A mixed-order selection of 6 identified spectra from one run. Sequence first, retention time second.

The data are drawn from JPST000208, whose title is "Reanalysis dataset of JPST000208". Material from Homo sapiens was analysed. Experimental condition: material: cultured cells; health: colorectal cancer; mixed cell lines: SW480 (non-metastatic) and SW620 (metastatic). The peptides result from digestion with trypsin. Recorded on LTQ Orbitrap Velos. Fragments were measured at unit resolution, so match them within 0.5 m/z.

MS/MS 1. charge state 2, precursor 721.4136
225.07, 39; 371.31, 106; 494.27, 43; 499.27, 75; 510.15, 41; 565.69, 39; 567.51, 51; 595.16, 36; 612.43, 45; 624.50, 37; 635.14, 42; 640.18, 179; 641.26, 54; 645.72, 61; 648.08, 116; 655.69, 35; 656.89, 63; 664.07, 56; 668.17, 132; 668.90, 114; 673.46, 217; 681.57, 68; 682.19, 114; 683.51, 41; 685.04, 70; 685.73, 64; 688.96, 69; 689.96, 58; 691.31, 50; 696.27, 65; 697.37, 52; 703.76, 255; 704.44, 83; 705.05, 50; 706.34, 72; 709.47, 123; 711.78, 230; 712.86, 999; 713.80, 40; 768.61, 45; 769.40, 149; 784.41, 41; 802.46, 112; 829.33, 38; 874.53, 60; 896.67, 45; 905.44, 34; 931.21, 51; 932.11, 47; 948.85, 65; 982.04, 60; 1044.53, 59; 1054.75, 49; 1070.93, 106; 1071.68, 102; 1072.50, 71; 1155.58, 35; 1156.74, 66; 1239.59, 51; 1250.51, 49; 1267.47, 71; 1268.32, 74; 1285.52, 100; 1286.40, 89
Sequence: RLQIEESSKPVR 0.99
Fragment ions:
371.31	y3
494.27	b4-NH3
499.27	y4
612.43	a5
640.18	b5
641.26	b5 isotope
673.46	y6
712.86	parent-H2O++
769.40	b6
784.41	y7-H2O
802.46	y7
1044.53	y9
1155.58	y10-NH3
1250.51	b11-NH3
1285.52	y11
1286.40	y11 isotope
Eluted at 17.1 min

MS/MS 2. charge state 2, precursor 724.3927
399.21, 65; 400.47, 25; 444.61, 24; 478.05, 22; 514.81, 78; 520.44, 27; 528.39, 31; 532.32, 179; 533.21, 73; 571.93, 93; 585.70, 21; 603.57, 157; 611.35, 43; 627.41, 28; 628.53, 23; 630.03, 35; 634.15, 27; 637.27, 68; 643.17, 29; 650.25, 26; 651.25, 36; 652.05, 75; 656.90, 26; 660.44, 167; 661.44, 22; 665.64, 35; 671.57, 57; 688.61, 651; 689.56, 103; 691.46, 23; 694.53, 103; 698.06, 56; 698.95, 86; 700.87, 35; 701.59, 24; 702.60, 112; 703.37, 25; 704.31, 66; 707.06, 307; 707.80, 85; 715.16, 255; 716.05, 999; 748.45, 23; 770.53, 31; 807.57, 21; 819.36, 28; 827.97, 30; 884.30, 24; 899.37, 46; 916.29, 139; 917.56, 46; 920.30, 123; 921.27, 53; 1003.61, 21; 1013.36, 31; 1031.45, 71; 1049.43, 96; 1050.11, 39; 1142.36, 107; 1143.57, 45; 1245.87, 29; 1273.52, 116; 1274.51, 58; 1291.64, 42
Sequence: KNRETASELLMR 0.99
Fragment ions:
399.21	b3
532.32	y4
533.21	y4 isotope
571.93	b10++
603.57	y10++
611.35	b5-H2O
643.17	y5-H2O
660.44	y11++
715.16	parent-H2O++
819.36	y7
899.37	b8-NH3
916.29	b8
920.30	y8
921.27	y8 isotope
1031.45	y9-H2O
1049.43	y9
1142.36	b10
1273.52	b11
1274.51	b11 isotope
Eluted at 24.8 min

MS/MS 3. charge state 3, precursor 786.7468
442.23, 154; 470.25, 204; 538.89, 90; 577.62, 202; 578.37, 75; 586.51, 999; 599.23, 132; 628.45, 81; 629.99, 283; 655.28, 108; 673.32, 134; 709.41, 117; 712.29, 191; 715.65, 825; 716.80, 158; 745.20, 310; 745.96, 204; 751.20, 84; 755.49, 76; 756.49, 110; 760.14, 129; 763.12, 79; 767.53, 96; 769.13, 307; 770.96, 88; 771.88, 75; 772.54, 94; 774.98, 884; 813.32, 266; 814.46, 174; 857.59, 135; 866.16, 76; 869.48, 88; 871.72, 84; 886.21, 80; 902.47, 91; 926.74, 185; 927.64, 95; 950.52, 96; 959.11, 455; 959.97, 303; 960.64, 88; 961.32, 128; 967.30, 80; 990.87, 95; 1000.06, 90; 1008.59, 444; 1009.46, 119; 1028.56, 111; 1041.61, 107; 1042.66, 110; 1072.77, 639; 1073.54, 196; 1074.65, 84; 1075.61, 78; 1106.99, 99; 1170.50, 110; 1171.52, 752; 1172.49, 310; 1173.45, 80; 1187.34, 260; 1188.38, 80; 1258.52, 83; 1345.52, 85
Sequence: TIKVWQLGSSSPNFTLEGHEK 0.99
Fragment ions:
442.23	b4
470.25	y4
586.51	y10++
599.23	y5
628.45	b5
629.99	y11++
673.32	y12++
712.29	y6
715.65	y19+++
745.20	y14++
756.49	b6
813.32	y7
814.46	y7 isotope
866.16	y16++
869.48	b7
959.11	y17++
1008.59	y18++
1072.77	y19++
1106.99	b20++
1171.52	y10
1172.49	y10 isotope
1258.52	y11
1345.52	y12
Eluted at 53.6 min

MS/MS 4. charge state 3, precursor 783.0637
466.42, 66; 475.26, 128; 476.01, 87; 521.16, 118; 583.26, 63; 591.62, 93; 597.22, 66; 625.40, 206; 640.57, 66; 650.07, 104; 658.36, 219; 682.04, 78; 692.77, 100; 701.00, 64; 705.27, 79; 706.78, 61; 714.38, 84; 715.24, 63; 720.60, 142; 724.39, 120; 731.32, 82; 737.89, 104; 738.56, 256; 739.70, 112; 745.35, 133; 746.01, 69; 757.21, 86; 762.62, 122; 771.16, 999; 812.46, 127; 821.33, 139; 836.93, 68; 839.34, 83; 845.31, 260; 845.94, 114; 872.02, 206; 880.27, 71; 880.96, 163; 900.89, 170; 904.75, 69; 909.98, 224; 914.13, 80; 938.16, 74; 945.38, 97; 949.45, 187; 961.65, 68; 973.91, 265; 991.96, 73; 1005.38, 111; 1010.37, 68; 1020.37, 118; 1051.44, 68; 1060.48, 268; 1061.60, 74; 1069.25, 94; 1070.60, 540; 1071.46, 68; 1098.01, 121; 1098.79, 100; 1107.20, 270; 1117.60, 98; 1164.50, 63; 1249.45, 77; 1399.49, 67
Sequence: LGTEKEVEVIGGADKYHSVC(cam)R 0.99
Fragment ions:
475.26	y7++
521.16	y4
597.22	y10++
625.40	y11++
658.36	b6 or y5
682.04	y12++
692.77	y18+++
731.32	y13++
745.35	y20+++
821.33	y6
845.31	y15++ or b16++
900.89	y16-H2O++
909.98	y16++
914.13	b17++
949.45	y7
973.91	y17++
1070.60	a10
1117.60	y20++ or y9-H2O
1249.45	y11
Eluted at 32.8 min

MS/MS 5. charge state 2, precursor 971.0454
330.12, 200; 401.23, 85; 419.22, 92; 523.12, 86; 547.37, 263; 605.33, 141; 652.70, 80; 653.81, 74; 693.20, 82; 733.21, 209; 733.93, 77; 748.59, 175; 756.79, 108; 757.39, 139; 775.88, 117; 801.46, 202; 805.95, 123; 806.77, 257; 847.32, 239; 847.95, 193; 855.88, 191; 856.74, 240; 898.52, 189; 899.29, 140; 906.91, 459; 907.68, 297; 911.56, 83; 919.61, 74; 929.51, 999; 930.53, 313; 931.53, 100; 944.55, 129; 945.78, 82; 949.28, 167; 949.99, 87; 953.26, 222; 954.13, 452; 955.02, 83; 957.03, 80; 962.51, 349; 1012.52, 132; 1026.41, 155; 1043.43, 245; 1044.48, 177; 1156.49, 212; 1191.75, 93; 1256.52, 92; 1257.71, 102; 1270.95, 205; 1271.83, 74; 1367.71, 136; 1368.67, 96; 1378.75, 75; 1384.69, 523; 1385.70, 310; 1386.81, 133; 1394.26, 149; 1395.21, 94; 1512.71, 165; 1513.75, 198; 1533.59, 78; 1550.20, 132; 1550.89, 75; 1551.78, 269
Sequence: TEVVKNNLNPVWRPFK 0.99
Fragment ions:
330.12	b3
401.23	a4
547.37	y4
733.21	y5
757.39	a7
806.77	y13++
855.88	y14++
898.52	b8
911.56	y7-H2O or y15-H2O++
929.51	y7
930.53	y7 isotope
1012.52	b9
1043.43	y8
1044.48	y8 isotope
1156.49	y9
1367.71	y11-NH3
1368.67	y11-NH3 isotope
1384.69	y11
1385.70	y11 isotope
1512.71	y12
1533.59	b13-NH3
1550.89	b13
Eluted at 45.2 min

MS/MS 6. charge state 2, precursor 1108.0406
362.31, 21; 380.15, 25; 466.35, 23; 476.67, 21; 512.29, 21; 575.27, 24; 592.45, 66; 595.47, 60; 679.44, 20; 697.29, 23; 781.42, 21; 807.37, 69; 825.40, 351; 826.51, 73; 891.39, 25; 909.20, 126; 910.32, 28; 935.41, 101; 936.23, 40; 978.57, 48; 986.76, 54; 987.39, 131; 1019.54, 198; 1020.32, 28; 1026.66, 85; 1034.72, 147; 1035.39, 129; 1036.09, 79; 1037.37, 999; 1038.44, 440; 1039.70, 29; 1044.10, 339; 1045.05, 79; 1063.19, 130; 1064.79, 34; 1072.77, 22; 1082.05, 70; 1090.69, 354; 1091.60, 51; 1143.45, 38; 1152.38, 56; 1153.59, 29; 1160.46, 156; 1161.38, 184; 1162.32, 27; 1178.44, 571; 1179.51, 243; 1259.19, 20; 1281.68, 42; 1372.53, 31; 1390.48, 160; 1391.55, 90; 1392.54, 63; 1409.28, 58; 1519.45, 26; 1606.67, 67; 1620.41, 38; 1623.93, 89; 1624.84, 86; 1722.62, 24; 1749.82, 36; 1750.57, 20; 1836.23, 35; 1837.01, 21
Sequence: NQHLVSQQKDPDTEEYRK 0.99
Fragment ions:
380.15	b3
466.35	y3
575.27	b5-NH3
592.45	b5
679.44	b6
825.40	y6
826.51	y6 isotope
909.20	y15-H2O++
935.41	b8
936.23	b8 isotope
987.39	y16++
1019.54	y8-H2O
1035.39	a9 or b17++
1037.37	y8
1038.44	y8 isotope
1063.19	b9
1152.38	y9
1160.46	b10-H2O
1161.38	b10-NH3
1162.32	b10-NH3 isotope
1178.44	b10
1179.51	b10 isotope
1372.53	b12-H2O
1390.48	b12
1391.55	b12 isotope
1519.45	y12-NH3
1606.67	y13-NH3
1623.93	y13
1624.84	y13 isotope
1722.62	y14
1749.82	b15
Eluted at 13.5 min